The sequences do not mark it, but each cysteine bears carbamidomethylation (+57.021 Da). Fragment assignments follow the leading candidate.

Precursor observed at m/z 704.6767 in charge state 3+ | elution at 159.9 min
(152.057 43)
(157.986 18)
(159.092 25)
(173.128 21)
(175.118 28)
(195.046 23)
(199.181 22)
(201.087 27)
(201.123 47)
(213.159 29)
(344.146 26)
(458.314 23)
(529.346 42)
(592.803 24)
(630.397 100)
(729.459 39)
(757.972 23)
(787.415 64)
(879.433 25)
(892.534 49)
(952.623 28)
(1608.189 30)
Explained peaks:
y_1+ +R 175.118
y_4+ +AVL 458.314
y_5+ +A 529.346
y_6+ +T 630.397
y_7+ +V 729.459
y_8+ +Y 892.534
b_3+ +LDD 344.146
a_2+ 201.123
internal AE 201.087
internal VL 213.159
Call: LDDAGMAAQM(ox)AEYVTAAVLR
Reliability: tentative, 60%
Next best: LDDAGM(ox)AAQMAEYVTAAVLR - doubtful, 30%
The fragments leave the site open.
From protein: 2-ketoacid reductase (ycdW, Q1LS72); Location: 91-110

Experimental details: Source species: Cupriavidus metallidurans CH34. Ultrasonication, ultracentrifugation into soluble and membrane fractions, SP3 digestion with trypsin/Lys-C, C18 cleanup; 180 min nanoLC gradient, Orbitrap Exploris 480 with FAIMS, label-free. Sample details: medium: Tris-buffered mineral salt medium with sodium gluconate. The protease used was trypsin. Note that the data were acquired on Orbitrap Exploris 480 with HCD fragmentation.